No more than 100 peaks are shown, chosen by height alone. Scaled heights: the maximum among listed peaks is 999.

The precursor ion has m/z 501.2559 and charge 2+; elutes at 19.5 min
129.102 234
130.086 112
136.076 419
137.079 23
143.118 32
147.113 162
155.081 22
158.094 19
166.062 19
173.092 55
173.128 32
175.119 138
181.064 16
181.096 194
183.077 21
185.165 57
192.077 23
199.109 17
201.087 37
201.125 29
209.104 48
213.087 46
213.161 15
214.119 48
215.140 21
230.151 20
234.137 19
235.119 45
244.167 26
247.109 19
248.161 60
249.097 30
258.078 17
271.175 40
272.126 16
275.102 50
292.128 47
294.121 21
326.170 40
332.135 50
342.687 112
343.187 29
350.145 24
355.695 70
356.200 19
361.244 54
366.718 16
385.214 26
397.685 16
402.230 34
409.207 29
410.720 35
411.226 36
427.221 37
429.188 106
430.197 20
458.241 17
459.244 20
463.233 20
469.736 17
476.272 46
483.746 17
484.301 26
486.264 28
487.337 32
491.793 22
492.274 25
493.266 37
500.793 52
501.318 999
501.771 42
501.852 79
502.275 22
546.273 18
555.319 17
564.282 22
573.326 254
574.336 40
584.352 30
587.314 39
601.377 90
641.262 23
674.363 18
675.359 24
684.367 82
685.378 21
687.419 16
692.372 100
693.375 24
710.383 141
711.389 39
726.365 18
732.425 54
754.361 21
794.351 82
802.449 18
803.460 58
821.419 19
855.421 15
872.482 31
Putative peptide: YQHPDLTK
Probability correct: 99%
Modifications: none; Mass error: -0.5 ppm
Assigned peaks: y1 (147.113), y2 (248.161), y3 (361.244), y4 (476.272), y5 (573.326), y6 (710.383), y6^2+ (355.695), b2 (292.128), b3 (429.188), b5 (641.262), y1-18 (129.102), y1-17 (130.086), y2-18 (230.151), y4-17 (459.244), y5-18 (555.319), y6-18 (692.372), y7-17 (821.419), y7-18^2+ (410.720), b2-17 (275.102), int(PDL) (326.170), int(HPD) (350.145), int(PDLT) (427.221), int(HPDL) (463.233), immonium Y (136.076), immonium Y iso1 (137.079), y6^2+ iso1 (356.200), y7-18^2+ iso1 (411.226), y6-18 iso1 (693.375), y6 iso1 (711.389)

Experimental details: The sample: organism: Metallosphaera javensis and Candidatus Micrarchaeota ARM-1; material: whole cells; treatment: co-culture with symbiont ARM-1. Peptides were produced with trypsin as the protease. The instrument in this experiment was Orbitrap Exploris 480; ions were fragmented by HCD.